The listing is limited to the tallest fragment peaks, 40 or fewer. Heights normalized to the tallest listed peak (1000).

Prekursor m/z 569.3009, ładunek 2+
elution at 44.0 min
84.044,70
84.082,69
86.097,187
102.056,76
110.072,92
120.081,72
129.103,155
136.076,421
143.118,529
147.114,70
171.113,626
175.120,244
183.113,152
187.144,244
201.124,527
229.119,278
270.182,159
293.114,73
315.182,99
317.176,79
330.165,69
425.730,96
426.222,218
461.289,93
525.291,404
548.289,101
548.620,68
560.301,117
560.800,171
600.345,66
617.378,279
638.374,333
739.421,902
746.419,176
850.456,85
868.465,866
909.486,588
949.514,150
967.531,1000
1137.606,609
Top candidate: EVYEGVWKK
Assignment confidence: 99%
Lower-ranked matches: none
Molecular formula: C54H80N12O15 | Error: +0.6 ppm | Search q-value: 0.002 | From protein: Tyrosine-protein kinase ABL1 (ABL1, P00519) | Protein positions: 255-263 | Protein's organism: Homo sapiens | Precursor neutral mass: 1136.587 Da
Ions assigned:
84.044,70 "imm(E-H2O)"
84.082,69 "imm(K-NH3)"
86.097,187 "?"
102.056,76 "a1"
110.072,92 "?"
120.081,72 "?"
129.103,155 "y1-H2O"
136.076,421 "imm(Y)"
143.118,529 "?"
147.114,70 "y1"
171.113,626 "?"
175.120,244 "?"
183.113,152 "?"
187.144,244 "?"
201.124,527 "a2"
229.119,278 "b2"
270.182,159 "?"
293.114,73 "?"
315.182,99 "?"
317.176,79 "?"
330.165,69 "?"
425.730,96 "?"
426.222,218 "?"
461.289,93 "y3"
525.291,404 "?"
548.289,101 "?"
548.620,68 "?"
560.301,117 "precursor-H2O^2"
560.800,171 "?"
600.345,66 "?"
617.378,279 "y5"
638.374,333 "?"
739.421,902 "?"
746.419,176 "y6"
850.456,85 "?"
868.465,866 "?"
909.486,588 "y7"
949.514,150 "?"
967.531,1000 "?"
1137.606,609 "?"
Further peaks fit a co-eluting peptide: AVVETLVNHR, charge 2, m/z 569.32; its peaks: 171.113 (b2), 175.120 (y1), 270.182 (b3), 426.222 (y3), 525.291 (y4), 638.374 (y5), 739.421 (y6), 868.465 (y7), 967.531 (y8)

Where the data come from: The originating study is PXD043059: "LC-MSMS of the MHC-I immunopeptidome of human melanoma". The sample material stems from Homo sapiens. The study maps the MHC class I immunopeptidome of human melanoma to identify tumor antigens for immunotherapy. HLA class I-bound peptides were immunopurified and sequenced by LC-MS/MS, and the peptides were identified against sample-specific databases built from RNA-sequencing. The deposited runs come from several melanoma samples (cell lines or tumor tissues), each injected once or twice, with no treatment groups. The sample: extract: MHC class I immunoprecipitated peptides. The peptides under study were measured in the absence of a protease digestion step. Spectra from orbitrap.